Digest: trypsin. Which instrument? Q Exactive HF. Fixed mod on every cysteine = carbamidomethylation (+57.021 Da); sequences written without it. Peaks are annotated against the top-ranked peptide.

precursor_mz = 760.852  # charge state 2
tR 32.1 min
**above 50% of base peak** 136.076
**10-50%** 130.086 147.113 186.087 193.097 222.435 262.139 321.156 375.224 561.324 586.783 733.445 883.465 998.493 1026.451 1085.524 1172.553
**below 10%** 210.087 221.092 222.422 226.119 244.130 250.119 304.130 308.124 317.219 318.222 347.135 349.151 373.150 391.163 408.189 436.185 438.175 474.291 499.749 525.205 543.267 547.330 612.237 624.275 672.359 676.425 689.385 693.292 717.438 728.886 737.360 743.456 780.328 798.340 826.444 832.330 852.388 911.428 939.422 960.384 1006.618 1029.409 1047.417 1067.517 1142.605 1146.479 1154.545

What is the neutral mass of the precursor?
Applying (m/z − 1.00728) × 2 yields 1519.689 Da.

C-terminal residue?
Lysine, i.e. K.

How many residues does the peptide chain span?
A total of 15 residues.

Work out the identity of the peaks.
y1 +K 147.113
y2 +D 262.139
y3 +L 375.224
y4 +V 474.291
y5 +S 561.324
y6 +Q 689.385
y7 +H 826.444
y8 +G 883.465
y9 +D 998.493
y9^2+ 499.749
y10 +S 1085.524
y10^2+ 543.267
y11 +S 1172.553
y11^2+ 586.783
b3 +AGG 186.087
b4 +Y 349.151
b5 +S 436.185
b9 832.330
b10 +Q 960.384
b11 +S 1047.417
b12 +V 1146.479
y1-17 130.086
y2-18 244.130
y6-17 672.359
y10-18 1067.517
y11-18 1154.545
b11-18 1029.409
a4 321.156
a5 408.189
int. GY-28 193.097
int. GY 221.092
int. GYS 308.124
int. DGHQ 438.175
immonium Y 136.076

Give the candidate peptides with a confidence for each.
AGGYSSDGHQSVLDK
How sure: 0.99